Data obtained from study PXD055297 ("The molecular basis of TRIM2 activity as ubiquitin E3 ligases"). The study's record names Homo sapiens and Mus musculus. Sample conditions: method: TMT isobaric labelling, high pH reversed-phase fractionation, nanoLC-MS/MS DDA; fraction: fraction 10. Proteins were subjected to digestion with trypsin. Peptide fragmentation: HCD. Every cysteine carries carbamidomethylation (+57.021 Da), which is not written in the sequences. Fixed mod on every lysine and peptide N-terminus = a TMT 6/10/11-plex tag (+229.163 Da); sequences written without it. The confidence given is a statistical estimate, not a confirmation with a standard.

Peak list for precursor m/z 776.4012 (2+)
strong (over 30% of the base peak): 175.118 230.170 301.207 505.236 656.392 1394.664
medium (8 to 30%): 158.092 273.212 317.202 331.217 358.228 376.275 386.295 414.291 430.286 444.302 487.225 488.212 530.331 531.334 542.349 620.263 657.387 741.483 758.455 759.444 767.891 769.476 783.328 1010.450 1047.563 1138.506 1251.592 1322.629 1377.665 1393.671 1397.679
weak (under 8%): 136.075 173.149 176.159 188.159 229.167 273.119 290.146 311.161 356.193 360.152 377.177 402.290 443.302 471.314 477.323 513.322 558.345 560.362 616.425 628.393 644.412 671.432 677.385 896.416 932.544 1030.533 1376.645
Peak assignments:
| m/z | ion |
|---|---|
| 175.118 | y1 |
| 290.146 | y2 |
| 377.177 | y3 |
| 505.236 | y4 |
| 620.263 | y5 |
| 783.328 | y6 |
| 896.416 | y7 |
| 1010.450 | y8 |
| 1138.506 | y9 |
| 1251.592 | y10 |
| 301.207 | b1 |
| 414.291 | b2 |
| 542.349 | b3 |
| 656.392 | b4 |
| 769.476 | b5 |
| 932.544 | b6 |
| 1047.563 | b7 |
| 158.092 | y1-17 |
| 273.119 | y2-17 |
| 360.152 | y3-17 |
| 487.225 | y4-18 |
| 488.212 | y4-17 |
| 1030.533 | b7-17 |
| 273.212 | a1 |
| 386.295 | a2 |
| 628.393 | a4 |
| 741.483 | a5 |
| 767.891 | parent-17^2 |
| 356.193 | int. LQN |
| 136.075 | immonium Y |
| 230.170 | tag ion |
Top candidate: ALQNIYDQSDR, 0.99
Modified residues: only the fixed ones; Elemental formula: C63[13C]4H107N18[15N]O23; Calculated monoisotopic mass: 1550.7892 Da; Mass error: -0.9 ppm; Matched intensity: 65%